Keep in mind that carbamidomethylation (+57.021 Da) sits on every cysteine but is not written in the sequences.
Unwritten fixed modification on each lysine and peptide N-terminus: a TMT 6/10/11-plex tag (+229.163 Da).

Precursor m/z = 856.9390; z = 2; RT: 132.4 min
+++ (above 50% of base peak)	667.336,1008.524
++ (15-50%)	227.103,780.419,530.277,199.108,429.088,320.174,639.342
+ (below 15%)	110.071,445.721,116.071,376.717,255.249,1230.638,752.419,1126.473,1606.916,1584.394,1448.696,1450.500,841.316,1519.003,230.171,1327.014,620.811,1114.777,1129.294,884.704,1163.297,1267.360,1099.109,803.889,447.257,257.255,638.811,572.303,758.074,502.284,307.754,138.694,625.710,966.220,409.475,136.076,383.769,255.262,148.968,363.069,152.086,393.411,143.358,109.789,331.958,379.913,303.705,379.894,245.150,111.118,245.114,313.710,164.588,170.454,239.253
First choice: EGNHLLDYSLPEP - firm, 99%
Mods: only the fixed ones | Calculated mass: 1711.8620 Da | Bond coverage: 7 of 12 | Residues whose order the peaks leave open: E1-N3, Y8-P11
Fragment annotation: 667.336: b_4, 1008.524: b_7, 227.103: y_2-H2O, 780.419: b_5, 530.277: b_3, 639.342: a_4, 110.071: imm H, 116.071: y_1, 230.171: intact tag, 620.811: b_9-H2O++, 447.257: b_6++, 502.284: a_3, 136.076: imm Y, 245.114: y_2

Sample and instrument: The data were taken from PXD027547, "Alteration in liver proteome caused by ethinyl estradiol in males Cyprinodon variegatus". The sample was prepared from Cyprinodon variegatus. Experimental condition: run type: fraction series; material: liver; sex: male; TMT mix: 5 ethinyl estradiol 100 ng/L pools and 5 solvent control (DMSO) pools; time: 7 days exposure. The proteins were cleaved with trypsin. MS instrument: LTQ Orbitrap Elite.